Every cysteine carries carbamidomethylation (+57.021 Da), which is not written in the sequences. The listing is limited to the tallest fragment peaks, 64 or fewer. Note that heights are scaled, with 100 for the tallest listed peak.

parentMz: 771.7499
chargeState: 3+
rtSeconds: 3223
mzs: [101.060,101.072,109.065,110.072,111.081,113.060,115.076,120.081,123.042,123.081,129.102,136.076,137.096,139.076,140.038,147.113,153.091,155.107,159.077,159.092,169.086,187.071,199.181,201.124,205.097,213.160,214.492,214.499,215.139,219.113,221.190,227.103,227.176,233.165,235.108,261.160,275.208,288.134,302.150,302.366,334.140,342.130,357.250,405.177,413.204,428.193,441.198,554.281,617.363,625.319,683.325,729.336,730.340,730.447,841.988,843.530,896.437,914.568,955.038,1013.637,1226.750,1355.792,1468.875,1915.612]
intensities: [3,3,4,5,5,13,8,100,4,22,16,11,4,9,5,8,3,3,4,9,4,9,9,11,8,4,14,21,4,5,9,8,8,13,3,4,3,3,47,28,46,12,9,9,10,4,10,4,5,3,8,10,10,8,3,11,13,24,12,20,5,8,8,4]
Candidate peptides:
  ADFAPEDVLENVVALINDLKK | 0.99
Calculated monoisotopic mass: 2312.2264 Da
Precursor error: +0.6 ppm
Source protein: Large ribosomal subunit protein uL1 (rplA, Q5ZYQ3)
Residues: 178-198
Annotated peaks: 120.081 is immonium F | 334.140 is b3 | 914.568 is y8 | 1013.637 is y9 | 129.102 is y1-H2O | 342.130 is internal PED | 955.038 is y17^2 | 843.530 is y7 | 441.198 is internal PEDV | 187.071 is b2 | 405.177 is b4 | 1355.792 is y12 | 683.325 is internal PEDVLE | 147.113 is y1 | 730.447 is y6 | 1468.875 is y13 | 617.363 is y5 | 1226.750 is y11 | 554.281 is internal PEDVL | 159.077 is a2 | 841.988 is y15^2 | 275.208 is y2

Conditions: The analysed material came from Legionella pneumophila. Digestion of the proteins employed trypsin. Spectra from Q Exactive, fragmentation method HCD.